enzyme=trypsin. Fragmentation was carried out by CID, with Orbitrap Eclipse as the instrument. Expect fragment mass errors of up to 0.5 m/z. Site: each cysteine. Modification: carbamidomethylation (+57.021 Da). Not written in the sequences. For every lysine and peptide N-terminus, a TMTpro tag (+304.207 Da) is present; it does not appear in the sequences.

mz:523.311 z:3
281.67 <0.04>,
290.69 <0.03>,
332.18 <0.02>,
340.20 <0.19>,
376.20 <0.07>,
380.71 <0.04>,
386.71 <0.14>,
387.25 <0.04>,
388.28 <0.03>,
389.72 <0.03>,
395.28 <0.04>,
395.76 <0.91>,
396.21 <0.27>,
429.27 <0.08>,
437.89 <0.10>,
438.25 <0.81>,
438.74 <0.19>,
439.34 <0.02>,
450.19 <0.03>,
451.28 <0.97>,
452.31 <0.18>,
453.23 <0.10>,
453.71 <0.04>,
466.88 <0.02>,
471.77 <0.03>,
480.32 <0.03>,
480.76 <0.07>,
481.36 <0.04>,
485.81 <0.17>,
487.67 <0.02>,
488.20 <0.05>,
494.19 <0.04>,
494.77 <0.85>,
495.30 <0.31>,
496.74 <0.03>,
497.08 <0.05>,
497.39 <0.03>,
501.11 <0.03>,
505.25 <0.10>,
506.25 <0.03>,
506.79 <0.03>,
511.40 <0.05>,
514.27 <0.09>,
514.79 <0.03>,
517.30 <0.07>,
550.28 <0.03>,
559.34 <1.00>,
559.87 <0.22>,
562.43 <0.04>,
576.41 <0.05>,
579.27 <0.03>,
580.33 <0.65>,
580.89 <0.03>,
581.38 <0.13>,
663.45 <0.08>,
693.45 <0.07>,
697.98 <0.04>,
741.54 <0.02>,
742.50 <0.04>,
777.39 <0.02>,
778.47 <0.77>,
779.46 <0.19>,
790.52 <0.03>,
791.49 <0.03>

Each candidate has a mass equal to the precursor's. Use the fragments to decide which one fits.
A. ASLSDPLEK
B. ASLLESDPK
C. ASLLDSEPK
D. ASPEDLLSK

Candidate A, ASLSDPLEK.

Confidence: near certain, 99%
Peak identities:
b(1)	376.20
y(4)-H2O++	386.71
y(4)++	395.76
b(6)++	438.25
y(1)	451.28
y(1) M+1	452.31
b(7)-H2O++	485.81
b(7)++	494.77
y(6)++	496.74
b(8)++	559.34
b(3)	576.41
y(2)	580.33
b(4)	663.45
y(3)	693.45
b(5)	778.47
b(5) M+1	779.46
y(4)	790.52